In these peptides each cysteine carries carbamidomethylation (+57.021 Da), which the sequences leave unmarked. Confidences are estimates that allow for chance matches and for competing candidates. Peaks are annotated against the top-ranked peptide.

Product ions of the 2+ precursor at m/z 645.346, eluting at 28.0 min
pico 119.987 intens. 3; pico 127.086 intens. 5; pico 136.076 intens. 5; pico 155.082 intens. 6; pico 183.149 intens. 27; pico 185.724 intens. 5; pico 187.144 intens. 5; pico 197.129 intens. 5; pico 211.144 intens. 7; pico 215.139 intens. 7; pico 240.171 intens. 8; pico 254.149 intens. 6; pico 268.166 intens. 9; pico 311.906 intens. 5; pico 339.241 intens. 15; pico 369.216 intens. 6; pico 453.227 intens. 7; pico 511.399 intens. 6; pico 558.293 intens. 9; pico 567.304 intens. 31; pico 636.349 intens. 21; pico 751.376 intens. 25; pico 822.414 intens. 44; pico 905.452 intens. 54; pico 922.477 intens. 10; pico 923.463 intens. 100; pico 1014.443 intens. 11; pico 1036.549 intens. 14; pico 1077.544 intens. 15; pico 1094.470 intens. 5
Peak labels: {"923.463": "y9", "905.452": "y9-H2O", "822.414": "y8", "567.304": "y11^2", "183.149": "internal-PI-CO", "751.376": "y7", "636.349": "y6", "1036.549": "y10", "268.166": "internal-GPI", "558.293": "y11-H2O^2", "211.144": "internal-PI", "453.227": "y9-H2O^2", "215.139": "internal-IT", "369.216": "internal-GPIT", "254.149": "b3", "155.082": "internal-GP", "187.144": "internal-IT-CO", "136.076": "immonium Y", "127.086": "internal-GP-CO", "197.129": "internal-IT-H2O"}
Peptide call: VGPITAN[+0.9840]YAGVAR
How sure: 99%
Competing matches: nothing close
Formula: C57H92N16O18 | Bonds covered: 6 of 12 | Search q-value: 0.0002 | Observed mass: 1288.677 Da

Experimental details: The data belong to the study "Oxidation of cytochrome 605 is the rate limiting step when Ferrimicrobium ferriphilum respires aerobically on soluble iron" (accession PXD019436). Species sampled: Ferrimicrobium acidiphilum DSM 19497. Recorded for this sample: strain: DSM 19497; material: cells. Proteins were digested with trypsin. Acquisition details: instrument Orbitrap Fusion, fragmentation HCD.